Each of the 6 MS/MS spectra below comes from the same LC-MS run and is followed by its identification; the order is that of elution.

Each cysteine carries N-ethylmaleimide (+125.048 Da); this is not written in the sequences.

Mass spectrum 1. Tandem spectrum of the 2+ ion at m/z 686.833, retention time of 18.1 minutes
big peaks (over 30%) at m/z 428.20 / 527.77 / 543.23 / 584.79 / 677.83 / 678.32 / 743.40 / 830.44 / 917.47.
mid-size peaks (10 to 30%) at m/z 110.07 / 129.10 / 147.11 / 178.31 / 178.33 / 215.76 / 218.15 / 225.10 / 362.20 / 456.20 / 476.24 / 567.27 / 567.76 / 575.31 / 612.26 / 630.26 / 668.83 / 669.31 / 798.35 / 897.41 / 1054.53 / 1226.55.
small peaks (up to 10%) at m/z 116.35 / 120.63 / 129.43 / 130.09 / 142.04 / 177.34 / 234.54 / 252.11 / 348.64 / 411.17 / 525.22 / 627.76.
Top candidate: GFNHSSPAVNGSAK
Posterior probability: 99%
Could also be: n/a
Theoretical neutral mass: 1371.6531 Da | Share of listed intensity explained: 78% | Bonds covered: 10 of 13
Peak assignments: imm H 110.07; y1-18 129.10; y1-17 130.09; y1 147.11; y2 218.15; int(HS) 225.10; int(NH) 252.11; y4 362.20; a4 428.20; b4 456.20; y5 476.24; b5-18 525.22; y11^2 527.77; b5 543.23; y6 575.31; y12^2 584.79; b6 630.26; precursor-18^2 677.83; precursor-17^2 678.32; y8 743.40; b8 798.35; y9 830.44; b9 897.41; y10 917.47; y11 1054.53; b13 1226.55

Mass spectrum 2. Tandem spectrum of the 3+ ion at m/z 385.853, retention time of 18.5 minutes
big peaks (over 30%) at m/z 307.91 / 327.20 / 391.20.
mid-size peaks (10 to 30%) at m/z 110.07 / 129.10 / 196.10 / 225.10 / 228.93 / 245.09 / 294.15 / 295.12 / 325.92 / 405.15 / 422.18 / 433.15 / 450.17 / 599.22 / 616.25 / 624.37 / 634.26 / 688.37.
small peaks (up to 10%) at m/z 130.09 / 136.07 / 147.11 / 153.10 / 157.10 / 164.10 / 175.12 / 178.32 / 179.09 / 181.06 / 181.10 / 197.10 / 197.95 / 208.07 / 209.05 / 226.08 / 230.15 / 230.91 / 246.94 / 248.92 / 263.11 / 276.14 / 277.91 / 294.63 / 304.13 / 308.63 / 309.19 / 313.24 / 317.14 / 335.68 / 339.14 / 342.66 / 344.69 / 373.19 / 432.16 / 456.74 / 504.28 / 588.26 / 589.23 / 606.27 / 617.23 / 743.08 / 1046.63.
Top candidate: ENSHPSIPM(ox)K
Posterior probability: 99%
Could also be: n/a
Theoretical neutral mass: 1154.5390 Da | Share of listed intensity explained: 46% | Bonds covered: 6 of 9
Peak assignments: imm H 110.07; y1-18 129.10; y1-17 130.09; y1 147.11; y3-64^2 164.10; y3^2 196.10; b2-18 226.08; y2-64 230.15; y2-18 276.14; y2 294.15; y3-64 327.20; y6-18^2 335.68; int(NSH) 339.14; y6^2 344.69; y3-18 373.19; y3 391.20; b4-18 450.17; y8^2 456.74; y4 504.28; y6-64 624.37; b6-18 634.26; y6 688.37

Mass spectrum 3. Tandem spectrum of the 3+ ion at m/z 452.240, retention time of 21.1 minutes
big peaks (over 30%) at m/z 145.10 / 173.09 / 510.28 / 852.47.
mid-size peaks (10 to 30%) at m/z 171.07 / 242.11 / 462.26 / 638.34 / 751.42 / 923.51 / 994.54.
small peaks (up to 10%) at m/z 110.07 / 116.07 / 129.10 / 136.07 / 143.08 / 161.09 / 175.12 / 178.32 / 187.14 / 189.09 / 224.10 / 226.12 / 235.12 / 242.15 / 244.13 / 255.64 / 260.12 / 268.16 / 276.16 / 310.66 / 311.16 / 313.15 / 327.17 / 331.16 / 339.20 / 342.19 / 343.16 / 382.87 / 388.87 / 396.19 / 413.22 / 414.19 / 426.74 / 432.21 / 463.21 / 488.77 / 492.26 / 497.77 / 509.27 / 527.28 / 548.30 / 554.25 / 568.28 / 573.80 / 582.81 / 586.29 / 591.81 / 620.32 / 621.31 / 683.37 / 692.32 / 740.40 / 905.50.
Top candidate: TASTAATLQPHTR
Posterior probability: 99%
Could also be: n/a
Theoretical neutral mass: 1353.7001 Da | Share of listed intensity explained: 85% | Bonds covered: 11 of 12
Peak assignments: imm H 110.07; int(AA) 143.08; a2 145.10; int(ST-28) 161.09; int(ST-18) 171.07; b2 173.09; y1 175.12; int(ST) 189.09; int(QP) 226.12; int(PH) 235.12; b3-18 242.11; int(LQ) 242.15; int(TAA) 244.13; y4^2 255.64; b3 260.12; y2 276.16; y5-18^2 310.66; y5-17^2 311.16; int(ASTA) 331.16; int(LQP) 339.20; b4-18 343.16; y3 413.22; y7^2 426.74; b5 432.21; y8^2 462.26; y9-18^2 488.77; y4-18 492.26; y9^2 497.77; y4 510.28; y10^2 548.30; y11-18^2 582.81; y11^2 591.81; y5-18 620.32; y5-17 621.31; y5 638.34; y6 751.42; y7 852.47; y8-18 905.50; y8 923.51; y9 994.54

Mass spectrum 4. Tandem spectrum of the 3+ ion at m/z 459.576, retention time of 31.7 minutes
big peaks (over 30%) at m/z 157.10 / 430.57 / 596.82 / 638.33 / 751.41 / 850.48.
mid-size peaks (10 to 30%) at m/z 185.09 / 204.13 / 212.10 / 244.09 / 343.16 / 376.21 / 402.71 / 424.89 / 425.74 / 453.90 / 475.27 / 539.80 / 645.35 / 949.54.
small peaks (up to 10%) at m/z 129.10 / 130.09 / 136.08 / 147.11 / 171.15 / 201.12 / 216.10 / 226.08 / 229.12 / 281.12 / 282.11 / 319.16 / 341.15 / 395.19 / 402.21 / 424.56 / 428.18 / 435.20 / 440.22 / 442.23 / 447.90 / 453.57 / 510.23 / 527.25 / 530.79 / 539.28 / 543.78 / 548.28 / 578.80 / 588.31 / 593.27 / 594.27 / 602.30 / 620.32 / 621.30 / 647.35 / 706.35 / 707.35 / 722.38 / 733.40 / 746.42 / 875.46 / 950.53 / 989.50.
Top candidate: SPNEVVIYRDGK
Posterior probability: 99%
Could also be: n/a
Theoretical neutral mass: 1375.7096 Da | Share of listed intensity explained: 81% | Bonds covered: 10 of 11
Peak assignments: y1-18 129.10; y1-17 130.09; imm Y 136.08; y1 147.11; a2 157.10; b2 185.09; int(EV-28) 201.12; y2 204.13; int(PN) 212.10; int(NE-28) 216.10; int(NE-18) 226.08; int(EV) 229.12; int(NE) 244.09; b3-18 281.12; b3-17 282.11; y3 319.16; int(PNE) 341.15; int(NEV) 343.16; y6^2 376.21; y7^2 425.74; b4 428.18; y11^3 430.57; int(YRD) 435.20; int(PNEV) 440.22; int(NEVV) 442.23; precursor-18^3 453.57; precursor-17^3 453.90; y8^2 475.27; b5 527.25; y9-18^2 530.79; int(PNEVV) 539.28; y9^2 539.80; int(IYRD) 548.28; y10-17^2 588.31; y10^2 596.82; y5-18 620.32; y5-17 621.30; y5 638.33; y11^2 645.35; y6-18 733.40; y6 751.41; y7 850.48; y8 949.54

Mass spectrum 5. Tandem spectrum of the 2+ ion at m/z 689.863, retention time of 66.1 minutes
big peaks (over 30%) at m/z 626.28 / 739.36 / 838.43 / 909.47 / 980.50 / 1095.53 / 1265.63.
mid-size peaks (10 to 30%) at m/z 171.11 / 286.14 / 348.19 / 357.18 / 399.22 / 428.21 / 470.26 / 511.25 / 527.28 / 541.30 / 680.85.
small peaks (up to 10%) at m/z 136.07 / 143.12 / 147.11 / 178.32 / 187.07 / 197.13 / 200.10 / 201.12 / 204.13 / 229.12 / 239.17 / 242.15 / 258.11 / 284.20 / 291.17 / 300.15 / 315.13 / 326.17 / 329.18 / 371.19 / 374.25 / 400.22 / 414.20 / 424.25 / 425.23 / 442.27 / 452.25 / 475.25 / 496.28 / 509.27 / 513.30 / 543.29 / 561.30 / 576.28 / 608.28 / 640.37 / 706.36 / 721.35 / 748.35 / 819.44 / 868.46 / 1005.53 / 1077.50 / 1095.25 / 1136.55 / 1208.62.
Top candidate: IGIDAAVLDYGSGK
Posterior probability: 99%
Could also be: n/a
Theoretical neutral mass: 1377.7140 Da | Share of listed intensity explained: 85% | Bonds covered: 13 of 13
Peak assignments: imm Y 136.07; a2 143.12; y1 147.11; b2 171.11; int(DA) 187.07; int(ID-28) 201.12; y2 204.13; int(ID) 229.12; int(AAV) 242.15; int(DAA) 258.11; b3 284.20; int(GID) 286.14; y3 291.17; int(IDA) 300.15; y4 348.19; int(GIDA) 357.18; int(IDAA) 371.19; b4 399.22; a5 442.27; b5-18 452.25; b5 470.26; y5 511.25; a6 513.30; b6 541.30; y6 626.28; b7 640.37; precursor-18^2 680.85; y7-18 721.35; y7 739.36; y8 838.43; y9 909.47; y10 980.50; y11 1095.53; y12 1208.62; y13 1265.63

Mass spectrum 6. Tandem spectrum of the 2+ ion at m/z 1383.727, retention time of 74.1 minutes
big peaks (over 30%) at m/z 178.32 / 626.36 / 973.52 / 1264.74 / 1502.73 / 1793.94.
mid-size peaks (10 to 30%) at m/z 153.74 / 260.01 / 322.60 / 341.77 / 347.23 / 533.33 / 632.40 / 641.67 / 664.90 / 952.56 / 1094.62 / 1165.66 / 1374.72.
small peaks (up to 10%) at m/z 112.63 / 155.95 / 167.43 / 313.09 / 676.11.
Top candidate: RQLIDQVVAAAVPESTDPEDVSVTVK
Posterior probability: 90%
Could also be: n/a
Theoretical neutral mass: 2765.4447 Da | Share of listed intensity explained: 74% | Bonds covered: 9 of 25
Peak assignments: y3 347.23; y5 533.33; b5 626.36; y6 632.40; b8 952.56; y9 973.52; b10 1094.62; b11 1165.66; b12 1264.74; precursor-18^2 1374.72; y14 1502.73; b17 1793.94

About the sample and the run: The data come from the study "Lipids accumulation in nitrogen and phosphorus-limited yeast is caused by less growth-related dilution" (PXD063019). Species in the dataset: Yarrowia lipolytica and Rhodotorula toruloides. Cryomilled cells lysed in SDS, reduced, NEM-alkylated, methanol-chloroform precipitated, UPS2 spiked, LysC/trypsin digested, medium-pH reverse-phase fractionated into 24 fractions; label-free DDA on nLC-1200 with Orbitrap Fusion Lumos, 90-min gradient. Conditions of this sample: strain: IFO0880; material: cells; method: label-free data-dependent acquisition, Orbitrap Fusion Lumos. The enzyme used for digestion was trypsin. Method used for fragmentation: HCD.